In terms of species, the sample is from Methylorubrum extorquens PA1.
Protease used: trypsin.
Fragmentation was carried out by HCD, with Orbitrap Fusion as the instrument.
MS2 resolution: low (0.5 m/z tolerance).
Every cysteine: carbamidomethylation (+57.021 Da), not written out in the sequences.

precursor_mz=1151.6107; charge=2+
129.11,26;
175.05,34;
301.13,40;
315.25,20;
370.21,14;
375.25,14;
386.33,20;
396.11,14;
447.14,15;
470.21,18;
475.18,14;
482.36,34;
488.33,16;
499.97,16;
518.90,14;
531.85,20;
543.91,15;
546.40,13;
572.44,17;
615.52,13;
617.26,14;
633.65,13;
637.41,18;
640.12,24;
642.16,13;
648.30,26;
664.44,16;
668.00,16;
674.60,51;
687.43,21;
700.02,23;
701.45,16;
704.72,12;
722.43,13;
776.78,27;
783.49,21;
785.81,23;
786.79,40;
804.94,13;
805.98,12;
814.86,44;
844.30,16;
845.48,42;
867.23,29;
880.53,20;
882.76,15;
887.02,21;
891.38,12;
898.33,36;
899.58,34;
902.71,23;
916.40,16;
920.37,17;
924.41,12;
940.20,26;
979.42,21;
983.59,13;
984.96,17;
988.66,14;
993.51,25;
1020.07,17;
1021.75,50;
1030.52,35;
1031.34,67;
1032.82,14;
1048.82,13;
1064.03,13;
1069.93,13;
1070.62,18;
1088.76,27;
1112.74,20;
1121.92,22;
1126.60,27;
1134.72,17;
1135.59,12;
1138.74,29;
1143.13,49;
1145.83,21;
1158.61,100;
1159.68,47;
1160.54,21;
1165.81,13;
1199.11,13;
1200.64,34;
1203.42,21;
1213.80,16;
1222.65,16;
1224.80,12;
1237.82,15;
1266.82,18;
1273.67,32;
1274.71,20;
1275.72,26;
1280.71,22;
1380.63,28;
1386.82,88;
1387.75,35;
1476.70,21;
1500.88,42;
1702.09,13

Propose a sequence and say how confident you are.
IEKETTTIIDGLGEKADIEAR, very high, 99%

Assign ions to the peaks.
y1 (175.05); y3 (375.25); b4-H2O (482.36); y4 (488.33); y12++ (637.41); y6 (674.60); b8 (916.40); y9 (988.66); y19++ (1030.52); b10-H2O (1126.60); y11 (1158.61); y11 isotope (1159.68); y12 (1273.67); y12 isotope (1274.71); y13 (1386.82); y13 isotope (1387.75); b14 (1500.88); y16 (1702.09)

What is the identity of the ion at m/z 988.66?
The ion observed at m/z 988.66 is y9. It represents the last 9 residues (GEKADIEAR), charge 1+.